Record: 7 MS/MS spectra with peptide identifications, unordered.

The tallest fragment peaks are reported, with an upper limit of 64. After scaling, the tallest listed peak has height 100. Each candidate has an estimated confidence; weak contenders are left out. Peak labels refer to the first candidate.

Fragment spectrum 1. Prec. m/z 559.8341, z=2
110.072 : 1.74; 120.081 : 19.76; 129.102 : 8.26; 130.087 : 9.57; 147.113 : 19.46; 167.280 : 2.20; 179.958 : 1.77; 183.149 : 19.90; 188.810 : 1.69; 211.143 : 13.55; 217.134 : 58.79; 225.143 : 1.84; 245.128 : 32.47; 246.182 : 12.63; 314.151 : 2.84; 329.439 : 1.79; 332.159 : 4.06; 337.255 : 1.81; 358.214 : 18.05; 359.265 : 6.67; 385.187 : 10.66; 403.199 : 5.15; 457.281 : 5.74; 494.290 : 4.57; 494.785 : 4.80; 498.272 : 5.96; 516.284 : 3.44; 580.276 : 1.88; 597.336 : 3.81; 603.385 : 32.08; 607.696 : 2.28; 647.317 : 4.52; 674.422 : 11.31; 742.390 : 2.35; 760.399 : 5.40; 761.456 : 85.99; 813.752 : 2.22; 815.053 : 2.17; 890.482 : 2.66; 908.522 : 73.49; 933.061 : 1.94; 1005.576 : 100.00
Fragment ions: 147.113 is y1 +K, 246.182 is y2 +V, 359.265 is y3 +L, 603.385 is y5 +PF, 674.422 is y6 +A, 761.456 is y7 +S, 908.522 is y8 +F, 1005.576 is y9 +P, 211.143 is b2 +IP, 358.214 is b3 +F, 516.284 is b5 +SA, 760.399 is b7 +PF, 129.102 is y1-H2O, 130.087 is y1-NH3, 494.290 is y9-H2O²⁺, 498.272 is b5-H2O, 742.390 is b7-H2O, 183.149 is a2, 217.134 is internal PF-CO, 245.128 is internal PF, 314.151 is internal PFS-H2O, 332.159 is internal PFS, 403.199 is internal PFSA, 457.281 is internal PFLV, 647.317 is internal PFSAPF, 120.081 is imm. F
Sequences that fit:
1. IPFSAPFLVK (prob. 99%)
Error: +0.1 ppm; Intensity explained: 93%

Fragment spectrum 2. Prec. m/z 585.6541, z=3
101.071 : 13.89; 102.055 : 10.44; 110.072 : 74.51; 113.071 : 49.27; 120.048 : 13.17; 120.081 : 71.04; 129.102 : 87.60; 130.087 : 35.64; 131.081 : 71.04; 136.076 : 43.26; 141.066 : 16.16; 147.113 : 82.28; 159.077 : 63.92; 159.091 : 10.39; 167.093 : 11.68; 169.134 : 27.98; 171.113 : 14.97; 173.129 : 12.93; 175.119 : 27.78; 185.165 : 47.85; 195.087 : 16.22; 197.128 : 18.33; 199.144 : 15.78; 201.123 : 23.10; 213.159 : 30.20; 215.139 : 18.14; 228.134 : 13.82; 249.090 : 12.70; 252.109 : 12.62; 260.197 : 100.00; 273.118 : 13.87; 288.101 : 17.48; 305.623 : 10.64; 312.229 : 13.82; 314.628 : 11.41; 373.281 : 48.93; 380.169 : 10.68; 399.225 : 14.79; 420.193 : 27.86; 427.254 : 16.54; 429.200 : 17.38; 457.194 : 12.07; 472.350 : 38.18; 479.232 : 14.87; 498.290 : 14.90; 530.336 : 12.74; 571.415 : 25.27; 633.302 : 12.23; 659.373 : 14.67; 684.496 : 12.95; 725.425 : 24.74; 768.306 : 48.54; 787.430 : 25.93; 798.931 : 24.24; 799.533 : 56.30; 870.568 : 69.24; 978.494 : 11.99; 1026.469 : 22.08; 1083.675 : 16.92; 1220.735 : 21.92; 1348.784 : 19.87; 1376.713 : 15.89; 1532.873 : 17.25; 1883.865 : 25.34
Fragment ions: 147.113 is y1 +K, 260.197 is y2 +L, 373.281 is y3 +I, 472.350 is y4 +V, 571.415 is y5 +V, 684.496 is y6 +L, 799.533 is y7 +D, 870.568 is y8 +A, 1083.675 is y10 +NV, 1220.735 is y11 +H, 1348.784 is y13 +AG, 725.425 is y14²⁺ +T, 159.077 is b2 +GT, 129.102 is y1-H2O, 130.087 is y1-NH3, 1532.873 is y15-CH4SO, 141.066 is b2-H2O, 288.101 is b3-H2O, 768.306 is b8-H2O, 633.302 is b13-H2O²⁺, 131.081 is a2, 167.093 is internal GH-CO, 171.113 is internal VA, 185.165 is internal LV-CO, 195.087 is internal GH, 199.144 is internal VV, 213.159 is internal LV, 249.090 is internal TM(ox), 252.109 is internal HN, 312.229 is internal LVV, 380.169 is internal AGHN, 399.225 is internal VADL, 427.254 is internal DLVV, 110.072 is imm. H
Sequences that fit:
1. GTM(ox)TAGHNVADLVVILK (prob. 99%)
Error: +0.5 ppm; Intensity explained: 65%

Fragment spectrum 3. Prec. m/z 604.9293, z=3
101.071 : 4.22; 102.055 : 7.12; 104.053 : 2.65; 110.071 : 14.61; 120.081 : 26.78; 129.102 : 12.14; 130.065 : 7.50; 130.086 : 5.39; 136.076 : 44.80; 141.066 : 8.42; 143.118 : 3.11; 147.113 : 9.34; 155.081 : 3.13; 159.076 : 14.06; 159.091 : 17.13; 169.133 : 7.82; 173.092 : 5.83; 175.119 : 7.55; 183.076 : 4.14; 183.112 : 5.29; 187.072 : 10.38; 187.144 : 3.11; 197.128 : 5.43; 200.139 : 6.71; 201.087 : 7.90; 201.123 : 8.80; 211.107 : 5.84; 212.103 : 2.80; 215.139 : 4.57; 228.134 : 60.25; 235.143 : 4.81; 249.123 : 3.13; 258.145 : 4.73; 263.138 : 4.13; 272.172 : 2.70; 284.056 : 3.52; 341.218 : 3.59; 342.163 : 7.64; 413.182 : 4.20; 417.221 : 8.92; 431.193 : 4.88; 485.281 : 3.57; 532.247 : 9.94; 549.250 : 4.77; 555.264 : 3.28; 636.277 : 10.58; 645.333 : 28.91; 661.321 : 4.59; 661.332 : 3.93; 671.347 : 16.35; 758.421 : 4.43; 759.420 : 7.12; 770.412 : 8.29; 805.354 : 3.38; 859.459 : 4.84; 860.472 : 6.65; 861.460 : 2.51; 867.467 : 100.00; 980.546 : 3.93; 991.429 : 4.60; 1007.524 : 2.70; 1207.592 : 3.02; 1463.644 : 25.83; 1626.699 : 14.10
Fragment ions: 147.113 is y1 +K, 549.250 is y4 +NC(cam)Q, 636.277 is y5 +S, 1463.644 is y11, 1626.699 is y12 +Y, 187.072 is b2 +GE, 991.429 is b8, 129.102 is y1-H2O, 130.086 is y1-NH3, 258.145 is y2-NH3, 805.354 is y12-NH3²⁺, 159.076 is a2, 417.221 is internal YPR, 555.264 is internal PRWD, 101.071 is imm. Q, 102.055 is imm. E, 136.076 is imm. Y, 159.091 is imm. W
Sequences that fit:
1. GEYPRWDSWSNC(cam)QK (prob. 90%)
Error: -1.4 ppm; Intensity explained: 31%

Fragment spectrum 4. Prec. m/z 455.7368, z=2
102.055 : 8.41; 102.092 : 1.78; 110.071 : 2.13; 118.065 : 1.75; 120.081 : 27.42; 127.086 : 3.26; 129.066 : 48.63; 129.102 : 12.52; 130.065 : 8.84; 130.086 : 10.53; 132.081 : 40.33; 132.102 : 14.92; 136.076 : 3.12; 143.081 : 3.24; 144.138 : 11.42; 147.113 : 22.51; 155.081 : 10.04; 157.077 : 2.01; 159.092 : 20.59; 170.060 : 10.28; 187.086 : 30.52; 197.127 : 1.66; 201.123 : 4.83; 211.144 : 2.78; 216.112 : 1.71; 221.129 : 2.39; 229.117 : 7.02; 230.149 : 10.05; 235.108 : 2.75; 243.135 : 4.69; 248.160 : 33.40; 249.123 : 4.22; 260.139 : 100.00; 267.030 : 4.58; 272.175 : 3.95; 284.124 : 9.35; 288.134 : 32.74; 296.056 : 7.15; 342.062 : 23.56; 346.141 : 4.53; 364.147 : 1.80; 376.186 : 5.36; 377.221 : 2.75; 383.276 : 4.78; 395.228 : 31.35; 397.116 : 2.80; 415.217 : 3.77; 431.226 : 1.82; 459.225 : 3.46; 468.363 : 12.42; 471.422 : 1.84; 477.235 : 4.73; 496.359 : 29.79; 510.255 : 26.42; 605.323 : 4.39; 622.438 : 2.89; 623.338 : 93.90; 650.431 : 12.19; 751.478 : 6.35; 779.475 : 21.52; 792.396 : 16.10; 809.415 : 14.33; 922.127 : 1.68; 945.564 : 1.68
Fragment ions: 147.113 is y1 +K, 248.160 is y2 +T, 395.228 is y3 +F, 510.255 is y4 +D, 623.338 is y5 +L, 809.415 is y6 +W, 288.134 is b2 +TW, 129.102 is y1-H2O, 130.086 is y1-NH3, 230.149 is y2-H2O, 377.221 is y3-H2O, 605.323 is y5-H2O, 792.396 is y6-NH3, 260.139 is a2, 201.123 is internal LD-CO, 221.129 is internal FT-CO, 229.117 is internal LD, 249.123 is internal FT, 346.141 is internal DFT-H2O, 364.147 is internal DFT, 376.186 is internal LDF, 477.235 is internal LDFT, 120.081 is imm. F, 159.092 is imm. W
Sequences that fit:
1. TWLDFTK (prob. 99%)
Error: -0.6 ppm; Intensity explained: 57%

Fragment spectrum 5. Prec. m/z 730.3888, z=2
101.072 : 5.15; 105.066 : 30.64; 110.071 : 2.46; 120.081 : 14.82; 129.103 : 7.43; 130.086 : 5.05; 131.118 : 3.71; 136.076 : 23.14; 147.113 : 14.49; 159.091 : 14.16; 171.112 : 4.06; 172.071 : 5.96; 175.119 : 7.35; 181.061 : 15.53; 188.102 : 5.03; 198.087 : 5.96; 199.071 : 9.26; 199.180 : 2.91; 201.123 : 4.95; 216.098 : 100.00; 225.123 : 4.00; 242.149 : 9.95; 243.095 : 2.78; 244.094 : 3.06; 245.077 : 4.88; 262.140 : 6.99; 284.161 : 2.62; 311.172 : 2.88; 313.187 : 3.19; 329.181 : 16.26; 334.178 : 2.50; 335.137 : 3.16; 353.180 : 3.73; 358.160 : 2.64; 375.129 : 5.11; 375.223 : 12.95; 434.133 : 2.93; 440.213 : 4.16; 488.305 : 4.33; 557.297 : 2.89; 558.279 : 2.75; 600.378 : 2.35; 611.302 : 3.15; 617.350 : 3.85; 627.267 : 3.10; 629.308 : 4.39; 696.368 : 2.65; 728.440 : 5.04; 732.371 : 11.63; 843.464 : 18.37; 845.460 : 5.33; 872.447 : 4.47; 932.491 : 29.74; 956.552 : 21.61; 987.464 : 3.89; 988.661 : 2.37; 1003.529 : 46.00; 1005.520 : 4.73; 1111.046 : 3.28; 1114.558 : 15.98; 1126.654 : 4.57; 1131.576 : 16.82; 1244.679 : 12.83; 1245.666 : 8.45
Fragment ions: 147.113 is y1 +K, 262.140 is y2 +D, 375.223 is y3 +L, 488.305 is y4 +I, 617.350 is y5 +E, 732.371 is y6 +D, 845.460 is y7 +I, 932.491 is y8 +S, 1003.529 is y9 +A, 1244.679 is y11 +LQ, 216.098 is b2 +SQ, 329.181 is b3 +L, 129.103 is y1-H2O, 130.086 is y1-NH3, 1114.558 is y10-NH3, 557.297 is y10-H2O²⁺, 198.087 is b2-H2O, 199.071 is b2-NH3, 311.172 is b3-H2O, 440.213 is b4-NH3, 188.102 is a2, 201.123 is internal SI, 242.149 is internal QL, 245.077 is internal DE, 313.187 is internal LQA, 358.160 is internal IDE, 101.072 is imm. Q
Sequences that fit:
1. SQLQASIDEILDK (prob. 99%)
Error: +4.4 ppm; Intensity explained: 57%

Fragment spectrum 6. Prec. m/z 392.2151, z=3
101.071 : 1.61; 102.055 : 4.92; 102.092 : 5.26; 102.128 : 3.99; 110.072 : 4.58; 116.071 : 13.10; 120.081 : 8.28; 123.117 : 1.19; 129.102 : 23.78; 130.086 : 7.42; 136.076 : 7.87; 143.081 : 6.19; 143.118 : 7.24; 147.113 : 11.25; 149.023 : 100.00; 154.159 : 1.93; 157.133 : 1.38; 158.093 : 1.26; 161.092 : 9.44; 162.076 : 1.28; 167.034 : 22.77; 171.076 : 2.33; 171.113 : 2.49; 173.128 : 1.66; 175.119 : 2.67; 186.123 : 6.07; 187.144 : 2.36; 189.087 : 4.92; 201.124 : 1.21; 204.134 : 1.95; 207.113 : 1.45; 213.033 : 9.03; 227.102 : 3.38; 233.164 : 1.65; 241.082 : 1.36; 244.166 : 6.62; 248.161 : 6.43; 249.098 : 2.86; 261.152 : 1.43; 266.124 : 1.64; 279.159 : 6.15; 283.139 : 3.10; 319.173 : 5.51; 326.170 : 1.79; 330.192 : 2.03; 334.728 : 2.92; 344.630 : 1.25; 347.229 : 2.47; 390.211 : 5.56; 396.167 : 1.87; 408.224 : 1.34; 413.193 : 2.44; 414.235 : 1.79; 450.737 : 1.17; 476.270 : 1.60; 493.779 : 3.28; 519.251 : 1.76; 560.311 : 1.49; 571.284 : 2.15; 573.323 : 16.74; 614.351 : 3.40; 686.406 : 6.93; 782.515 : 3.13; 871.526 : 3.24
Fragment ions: 147.113 is y1 +K, 248.161 is y2 +T, 347.229 is y3 +V, 476.270 is y4 +E, 573.323 is y5 +P, 686.406 is y6 +L, 871.526 is y8 +GK, 493.779 is y9²⁺ +D, 189.087 is b2 +ST, 129.102 is y1-H2O, 130.086 is y1-NH3, 116.071 is y2-NH3²⁺, 171.076 is b2-H2O, 161.092 is a2, 326.170 is internal PEV, 414.235 is internal DGKL, 102.055 is imm. E
Sequences that fit:
1. STDGKLPEVTK (prob. 99%)
Error: -0.5 ppm; Intensity explained: 31%

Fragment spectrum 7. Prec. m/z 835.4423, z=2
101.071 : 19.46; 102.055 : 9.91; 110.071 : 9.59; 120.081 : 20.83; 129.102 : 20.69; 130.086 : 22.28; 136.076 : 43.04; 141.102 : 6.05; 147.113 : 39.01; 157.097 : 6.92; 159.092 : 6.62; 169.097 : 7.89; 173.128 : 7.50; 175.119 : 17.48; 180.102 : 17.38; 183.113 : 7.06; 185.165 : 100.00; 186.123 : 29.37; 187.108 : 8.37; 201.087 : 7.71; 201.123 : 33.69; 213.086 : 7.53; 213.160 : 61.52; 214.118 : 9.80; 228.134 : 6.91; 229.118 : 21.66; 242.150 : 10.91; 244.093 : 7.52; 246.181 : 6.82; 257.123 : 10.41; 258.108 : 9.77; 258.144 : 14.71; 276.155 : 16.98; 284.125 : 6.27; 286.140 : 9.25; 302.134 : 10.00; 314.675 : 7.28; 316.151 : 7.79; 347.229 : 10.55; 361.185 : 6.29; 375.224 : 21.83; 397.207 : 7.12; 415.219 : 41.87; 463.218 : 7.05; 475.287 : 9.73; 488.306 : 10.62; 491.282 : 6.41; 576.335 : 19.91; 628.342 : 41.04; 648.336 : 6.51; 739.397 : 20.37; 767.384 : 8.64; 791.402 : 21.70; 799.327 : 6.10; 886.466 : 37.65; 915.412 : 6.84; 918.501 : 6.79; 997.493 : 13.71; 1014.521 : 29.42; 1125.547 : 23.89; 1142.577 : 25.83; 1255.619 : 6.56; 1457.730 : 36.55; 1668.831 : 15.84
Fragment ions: 147.113 is y1 +K, 246.181 is y2 +V, 347.229 is y3 +T, 475.287 is y4 +Q, 576.335 is y5 +T, 739.397 is y6 +Y, 886.466 is y7 +F, 1014.521 is y8 +Q, 1142.577 is y9 +Q, 628.342 is y10²⁺ +I, 1457.730 is y12 +SD, 213.160 is b2 +IV, 415.219 is b4 +SD, 129.102 is y1-H2O, 130.086 is y1-NH3, 997.493 is y8-NH3, 1125.547 is y9-NH3, 397.207 is b4-H2O, 185.165 is a2, 169.097 is internal VS-H2O, 173.128 is internal TV-CO, 183.113 is internal TV-H2O, 187.108 is internal VS, 201.123 is internal TV, 229.118 is internal DI, 242.150 is internal IQ, 257.123 is internal QQ, 284.125 is internal VSD-H2O, 302.134 is internal VSD, 316.151 is internal SDI, 101.071 is imm. Q, 120.081 is imm. F, 136.076 is imm. Y
Sequences that fit:
1. IVSDIQQFYTQTVK (prob. 99%)
Error: -1.3 ppm; Intensity explained: 70%

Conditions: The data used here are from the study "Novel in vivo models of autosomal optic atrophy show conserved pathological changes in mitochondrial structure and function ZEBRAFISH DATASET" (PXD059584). Source species: Danio rerio. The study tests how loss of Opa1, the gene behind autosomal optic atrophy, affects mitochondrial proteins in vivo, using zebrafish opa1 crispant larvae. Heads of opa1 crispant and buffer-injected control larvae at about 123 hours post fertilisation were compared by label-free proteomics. The sample was digested using trypsin. Spectra from Q Exactive. The peak lists were processed by MaxQuant, which moves fragments of known charge to their 1+ m/z.